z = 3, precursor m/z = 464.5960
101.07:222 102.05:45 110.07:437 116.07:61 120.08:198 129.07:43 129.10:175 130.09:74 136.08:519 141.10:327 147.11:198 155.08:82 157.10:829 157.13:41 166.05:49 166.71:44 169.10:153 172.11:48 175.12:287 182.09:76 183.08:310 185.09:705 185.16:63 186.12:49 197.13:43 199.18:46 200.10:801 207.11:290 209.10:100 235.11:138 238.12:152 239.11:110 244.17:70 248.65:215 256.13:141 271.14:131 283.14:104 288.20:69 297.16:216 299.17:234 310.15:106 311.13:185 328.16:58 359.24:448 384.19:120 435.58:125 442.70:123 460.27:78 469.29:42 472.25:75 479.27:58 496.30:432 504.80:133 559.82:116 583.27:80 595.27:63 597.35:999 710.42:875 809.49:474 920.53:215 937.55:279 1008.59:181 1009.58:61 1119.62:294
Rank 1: SPAQAQVITHAIR 99%
Modifications: none
Calculated mass: 1390.7681 Da
Share of listed intensity explained: 76%
Backbone bonds with an ion: 12 of 12
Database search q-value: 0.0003
Measured neutral mass: 1390.766 Da
Assigned peaks: y1 at 175.12, y2 at 288.20, y3 at 359.24, y4 at 496.30, y4++ at 248.65, y5 at 597.35, y5++ at 299.17, y6 at 710.42, y7 at 809.49, y8 at 937.55, y8++ at 469.29, y9 at 1008.59, y9++ at 504.80, y12+++ at 435.58, b2 at 185.09, b3 at 256.13, b4 at 384.19, y4-NH3 at 479.27, y8-NH3 at 920.53, y8-H2O++ at 460.27, y10-NH3 at 1119.62, y10-H2O++ at 559.82, b3-H2O at 238.12, a2 at 157.10, internal PA-CO at 141.10, internal PA at 169.10, internal AQ-CO at 172.11, internal AQ at 200.10, internal HA at 209.10, internal TH at 239.11, internal AQA at 271.14, internal PAQ at 297.16, internal THA at 310.15, internal QAQ at 328.16, immonium Q at 101.07, immonium H at 110.07

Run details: Protease used: trypsin. Note that the instrument was Q Exactive. Where isotope peaks gave a fragment's charge, it was converted to its singly charged m/z.